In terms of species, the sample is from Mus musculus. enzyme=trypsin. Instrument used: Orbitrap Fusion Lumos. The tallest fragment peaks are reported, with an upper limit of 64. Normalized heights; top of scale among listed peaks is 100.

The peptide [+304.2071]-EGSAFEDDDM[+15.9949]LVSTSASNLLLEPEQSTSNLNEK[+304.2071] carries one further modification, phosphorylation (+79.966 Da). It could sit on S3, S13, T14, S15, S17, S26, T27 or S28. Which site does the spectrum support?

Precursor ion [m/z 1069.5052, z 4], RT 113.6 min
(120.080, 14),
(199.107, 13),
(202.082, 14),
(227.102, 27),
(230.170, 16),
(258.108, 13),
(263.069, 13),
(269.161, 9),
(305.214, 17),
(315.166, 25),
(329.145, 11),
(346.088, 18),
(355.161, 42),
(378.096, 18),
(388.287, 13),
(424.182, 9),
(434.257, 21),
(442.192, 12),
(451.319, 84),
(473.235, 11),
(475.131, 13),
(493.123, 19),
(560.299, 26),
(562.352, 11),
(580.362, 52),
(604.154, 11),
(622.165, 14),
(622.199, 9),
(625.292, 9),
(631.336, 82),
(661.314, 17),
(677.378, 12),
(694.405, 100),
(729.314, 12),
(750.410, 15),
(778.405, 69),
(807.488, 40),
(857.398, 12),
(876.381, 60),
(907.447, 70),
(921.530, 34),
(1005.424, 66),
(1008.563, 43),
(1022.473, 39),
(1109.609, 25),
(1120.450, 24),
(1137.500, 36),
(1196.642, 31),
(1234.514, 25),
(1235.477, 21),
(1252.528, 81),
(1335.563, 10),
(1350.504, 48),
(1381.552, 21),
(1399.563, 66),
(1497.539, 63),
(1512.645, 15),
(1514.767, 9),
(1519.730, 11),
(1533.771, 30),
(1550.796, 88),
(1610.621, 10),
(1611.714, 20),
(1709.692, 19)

There is a fit between b5 at 876.381, b6 at 1005.424 and b10 at 1497.539 and S3, and none between b5 at 876.381, b6 at 1005.424 and b10 at 1497.539 and S13. A fit to b5 at 876.381, b6 at 1005.424 and b10 at 1497.539 is obtained with S3 and not with T14. The assignment to S3 agrees with b5 at 876.381, b6 at 1005.424 and b10 at 1497.539, while the assignment to S15 does not. The modified residue is S3: [+304.2071]-EGS[+79.9663]AFEDDDM[+15.9949]LVSTSASNLLLEPEQSTSNLNEK[+304.2071].

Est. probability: 99%
Peak annotations:
- 120.080: immonium F
- 199.107: int EP-CO
- 202.082: int SN
- 227.102: int EP
- 258.108: int EQ
- 263.069: int DM[+15.9949]
- 305.214: tag ion
- 315.166: int SNL
- 346.088: int DDD
- 355.161: int PEQ
- 378.096: int DDM[+15.9949]
- 434.257: b1
- 442.192: int PEQS
- 451.319: y1
- 475.131: int EDDD
- 493.123: int DDDM[+15.9949]
- 560.299: b3-H3PO4
- 562.352: y2-H2O
- 580.362: y2
- 631.336: b4-H3PO4
- 677.378: y3-NH3
- 694.405: y3
- 729.314: b4
- 778.405: b5-H3PO4
- 807.488: y4
- 876.381: b5
- 907.447: b6-H3PO4
- 921.530: y5
- 1005.424: b6
- 1008.563: y6
- 1022.473: b7-H3PO4
- 1109.609: y7
- 1120.450: b7
- 1137.500: b8-H3PO4
- 1196.642: y8
- 1235.477: b8
- 1252.528: b9-H3PO4
- 1350.504: b9
- 1399.563: b10-H3PO4
- 1497.539: b10
- 1512.645: b11-H3PO4
- 1533.771: y11-NH3
- 1550.796: y11
- 1610.621: b11
- 1611.714: b12-H3PO4
- 1709.692: b12